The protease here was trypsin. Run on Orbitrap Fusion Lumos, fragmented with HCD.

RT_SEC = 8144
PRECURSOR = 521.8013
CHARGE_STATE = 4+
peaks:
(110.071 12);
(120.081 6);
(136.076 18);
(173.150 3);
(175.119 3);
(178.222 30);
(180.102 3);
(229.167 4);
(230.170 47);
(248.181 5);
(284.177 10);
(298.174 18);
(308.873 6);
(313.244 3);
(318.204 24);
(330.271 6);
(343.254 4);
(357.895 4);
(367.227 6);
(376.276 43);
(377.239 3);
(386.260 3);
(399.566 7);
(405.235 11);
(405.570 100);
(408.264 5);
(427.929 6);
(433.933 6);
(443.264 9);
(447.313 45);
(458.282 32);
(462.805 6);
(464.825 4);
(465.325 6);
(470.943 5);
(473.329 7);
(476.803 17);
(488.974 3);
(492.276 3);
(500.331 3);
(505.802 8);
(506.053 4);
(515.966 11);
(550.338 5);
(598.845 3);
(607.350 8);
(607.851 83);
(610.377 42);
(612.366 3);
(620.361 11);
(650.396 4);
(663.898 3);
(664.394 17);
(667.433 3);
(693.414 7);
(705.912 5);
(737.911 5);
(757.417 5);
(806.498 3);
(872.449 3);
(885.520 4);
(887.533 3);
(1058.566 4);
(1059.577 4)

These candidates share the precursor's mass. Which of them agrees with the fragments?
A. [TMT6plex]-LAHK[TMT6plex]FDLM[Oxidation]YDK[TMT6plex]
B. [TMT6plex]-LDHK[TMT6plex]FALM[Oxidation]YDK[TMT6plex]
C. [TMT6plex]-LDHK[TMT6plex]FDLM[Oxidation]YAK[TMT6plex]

It is C, [TMT6plex]-LDHK[TMT6plex]FDLM[Oxidation]YAK[TMT6plex].

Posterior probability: 99%
Marked peaks: 110.071 is imm H, 120.081 is imm F, 136.076 is imm Y, 230.170 is tag ion, 298.174 is b3^2, 318.204 is b4^3, 343.254 is b1, 367.227 is b5^3, 376.276 is y1, 405.570 is b6^3, 443.264 is b7^3, 447.313 is y2, 458.282 is b2, 476.803 is b4^2, 492.276 is b8^3, 505.802 is precursor-CH4SO^4, 506.053 is precursor-CH4SO^4 iso1, 550.338 is b5^2, 598.845 is b6-H2O^2, 607.851 is b6^2, 610.377 is y3, 620.361 is int. K[TMT6plex]FD, 664.394 is b7^2, 693.414 is y4-CH4SO, 737.911 is b8^2, 757.417 is y4, 806.498 is y5-CH4SO